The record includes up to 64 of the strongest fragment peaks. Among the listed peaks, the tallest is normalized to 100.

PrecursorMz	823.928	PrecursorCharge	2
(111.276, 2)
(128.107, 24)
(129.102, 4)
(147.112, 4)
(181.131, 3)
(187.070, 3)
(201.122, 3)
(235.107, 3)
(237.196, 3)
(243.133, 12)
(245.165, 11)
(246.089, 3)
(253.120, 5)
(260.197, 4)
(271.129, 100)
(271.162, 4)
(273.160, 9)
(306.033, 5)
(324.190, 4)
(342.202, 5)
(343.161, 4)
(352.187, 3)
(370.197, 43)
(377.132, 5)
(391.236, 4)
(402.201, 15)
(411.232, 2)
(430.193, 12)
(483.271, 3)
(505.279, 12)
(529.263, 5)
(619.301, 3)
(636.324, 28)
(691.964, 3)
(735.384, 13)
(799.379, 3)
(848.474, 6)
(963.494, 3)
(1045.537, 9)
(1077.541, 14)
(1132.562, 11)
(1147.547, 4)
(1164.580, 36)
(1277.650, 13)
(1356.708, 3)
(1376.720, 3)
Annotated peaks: 147.112 = y1 +K | 260.197 = y2 +L | 391.236 = y3 +M | 505.279 = y4 +N | 636.324 = y5 +M | 735.384 = y6 +V | 848.474 = y7 +L | 963.494 = y8 +D | 1077.541 = y9 +N | 1164.580 = y10 +S | 1277.650 = y11 +L | 1376.720 = y12 +V | 271.129 = b2 +[Acetyl]-LD | 370.197 = b3 +V | 799.379 = b7 | 129.102 = y1-H2O | 619.301 = y5-NH3 | 1147.547 = y10-NH3 | 253.120 = b2-H2O | 352.187 = b3-H2O | 128.107 = a1 | 243.133 = a2 | 342.202 = a3 | 201.122 = internal-LS | 246.089 = internal-MN | 343.161 = internal-NDL | 377.132 = internal-MNM | 430.193 = internal-LSND
Best candidate: [Acetyl]-LDVLSNDLVMNMLK
Assignment confidence: leaning
Precursor neutral mass: 1645.841 Da

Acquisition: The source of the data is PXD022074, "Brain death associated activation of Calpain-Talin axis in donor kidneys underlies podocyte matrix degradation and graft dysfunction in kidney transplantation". Sample from Homo sapiens. enzyme=trypsin. Which instrument? Q Exactive HF.